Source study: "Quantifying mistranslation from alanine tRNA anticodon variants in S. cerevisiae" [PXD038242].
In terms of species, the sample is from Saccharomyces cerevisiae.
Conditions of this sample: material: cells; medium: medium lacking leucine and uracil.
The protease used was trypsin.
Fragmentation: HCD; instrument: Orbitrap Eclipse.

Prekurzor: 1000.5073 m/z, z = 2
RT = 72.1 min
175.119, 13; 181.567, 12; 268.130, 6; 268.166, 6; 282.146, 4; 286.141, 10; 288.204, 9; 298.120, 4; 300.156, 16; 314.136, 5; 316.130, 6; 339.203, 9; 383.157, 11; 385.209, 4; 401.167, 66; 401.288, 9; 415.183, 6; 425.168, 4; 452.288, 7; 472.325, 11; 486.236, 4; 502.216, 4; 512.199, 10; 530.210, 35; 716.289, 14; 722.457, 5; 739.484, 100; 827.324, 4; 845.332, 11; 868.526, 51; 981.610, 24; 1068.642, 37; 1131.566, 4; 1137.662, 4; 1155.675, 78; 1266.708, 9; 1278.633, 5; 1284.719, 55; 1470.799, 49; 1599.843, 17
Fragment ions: y1 = 175.119, y2 = 288.204, y3 = 401.288, y4 = 472.325, y6 = 739.484, y7 = 868.526, y8 = 981.610, y9 = 1068.642, y10 = 1155.675, y11 = 1284.719, y12 = 1470.799, y13 = 1599.843, b3 = 401.167, b4 = 530.210, b5 = 716.289, b6 = 845.332, y6-NH3 = 722.457, y10-H2O = 1137.662, y11-H2O = 1266.708, b3-H2O = 383.157, b4-H2O = 512.199, b6-H2O = 827.324, a4 = 502.216, int. PK(ac) = 268.166, int. K(ac)E-H2O = 282.146, int. DK(ac) = 286.141, int. EW-H2O = 298.120, int. K(ac)E = 300.156, int. EW = 316.130, int. PK(ac)A = 339.203, int. DK(ac)E = 415.183, int. PK(ac)AI = 452.288, int. K(ac)EW = 486.236
First choice: DDK(ac)EWESSIEPK(ac)AIIR
How sure: 0.90
Elemental formula: C88H138N22O31
Explained intensity: 95%
Bonds covered: 12 of 15
From protein: UPF0674 endoplasmic reticulum membrane protein YNR021W (YNR021W, P53723)
Position in protein: 273-288
Stretches of unproven order: D1-K3, P11-K12